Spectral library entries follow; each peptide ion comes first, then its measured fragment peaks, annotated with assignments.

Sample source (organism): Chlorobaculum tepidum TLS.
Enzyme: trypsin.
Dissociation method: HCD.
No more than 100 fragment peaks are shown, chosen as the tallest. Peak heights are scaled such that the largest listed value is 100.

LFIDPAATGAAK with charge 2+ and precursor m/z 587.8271
(183.113,3)  (185.071,7)  (185.092,3)  (185.165,2)
(186.123,2)  (195.077,2)  (197.128,2)  (199.180,10)
(201.123,5) [y2-NH3+]  (215.139,6)  (218.150,3) [y2+]  (224.103,3)
(226.155,2)  (227.175,4)  (229.118,5) [int(ID)]  (230.114,2) [int(ATG)]
(230.150,4)  (231.097,2)  (232.141,3)  (233.165,91) [a2+]
(235.071,2)  (240.134,6) [int(PAA)]  (242.113,16)  (244.130,2) [int(AAT)]
(248.160,14)  (254.129,3)  (254.150,2)  (259.075,2)
(261.160,56) [b2+]  (278.122,2)  (282.124,4)  (284.124,3) [int(DPA)]
(289.188,2) [y3+]  (301.151,3) [int(AATG)]  (311.172,2)  (313.187,14)
(323.171,3)  (341.182,13) [int(PAAT)]  (343.695,16) [y8++]  (346.208,10) [y4+]
(347.229,5)  (354.177,2)  (355.126,2)  (356.158,2)
(372.189,3)  (374.245,2) [b3+]  (376.187,9) [int(FID)]  (387.133,3)
(397.213,2)  (398.204,3) [int(PAATG)]  (404.250,7)  (424.219,4)
(430.278,2)  (441.249,2)  (442.230,5)  (447.256,17) [y5+]
(451.230,3)  (456.228,2)  (465.051,2)  (469.241,7) [int(PAATGA)]
(474.241,2)  (489.271,3) [b4+]  (490.266,2)  (495.220,2)
(501.302,4)  (512.289,2)  (518.294,13) [y6+]  (522.267,3)
(540.278,4)  (551.296,3)  (559.329,3)  (561.299,3)
(569.311,9)  (570.325,9)  (578.296,2)  (582.060,2)
(584.268,6)  (646.358,2)  (655.308,3)  (668.372,7) [y8-H2O+]
(669.316,2)  (670.324,2)  (674.382,3)  (686.383,100) [y8+]
(697.351,4)  (737.410,2)  (783.399,2) [y9-H2O+]  (784.391,2)
(801.410,40) [y9+]  (874.464,5)  (896.493,2)  (914.493,36) [y10+]
(940.445,2)  (946.433,6)  (947.437,12)  (971.513,8)
(1002.050,2)  (1002.183,2)  (1060.521,3)  (1061.556,5) [y11+]
Reliability: 0.99

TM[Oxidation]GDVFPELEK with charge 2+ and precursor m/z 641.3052
(182.479,4)  (183.113,5)  (185.092,30) [b2-CH4SO+]  (185.165,6)
(187.144,71)  (197.129,6)  (199.180,18)  (201.123,13)
(205.064,11)  (212.073,5)  (214.053,49)  (215.139,20)
(219.225,5)  (226.118,6)  (227.102,21)  (227.176,5)
(228.096,4)  (228.135,5)  (231.079,6) [b2-H2O+]  (240.135,7)
(242.113,7) [b3-CH4SO+]  (243.133,7)  (244.129,9)  (244.781,4)
(249.090,33) [b2+]  (254.148,4)  (256.093,6)  (258.145,14) [y2-H2O+]
(272.124,8) [int(GDV)]  (276.155,11) [y2+]  (288.102,7) [b3-H2O+]  (300.155,5)
(306.111,5) [b3+]  (320.091,8) [int(M[Oxidation]GD)]  (321.437,4)  (330.164,5)
(340.187,16) [int(PEL)]  (340.974,5)  (357.141,5) [b4-CH4SO+]  (389.239,20) [y3+]
(392.156,4)  (403.128,8) [b4-H2O+]  (421.140,15) [b4+]  (456.208,5) [b5-CH4SO+]
(458.264,5)  (459.263,7)  (469.229,17) [int(PELE)]  (492.211,10)
(496.163,4)  (518.282,9) [y4+]  (556.283,10)  (558.782,11)
(585.267,8)  (587.291,6)  (597.319,7) [y5-H2O+]  (609.305,7) [parent-CH4SO++]
(615.335,96) [y5+]  (637.331,14)  (658.387,6)  (663.909,5)
(671.349,7)  (750.413,9)  (758.369,5)  (759.440,11)
(762.402,44) [y6+]  (778.424,7)  (823.436,11)  (833.452,7)
(849.459,7)  (861.472,28) [y7+]  (872.518,11)  (884.426,7)
(897.449,9)  (907.469,6)  (908.455,9)  (969.436,6)
(991.522,10)  (1000.537,9)  (1002.542,12)  (1033.520,100) [y9+]
(1043.501,8)  (1055.511,14)  (1065.530,7)  (1066.534,22)
Reliability: 0.99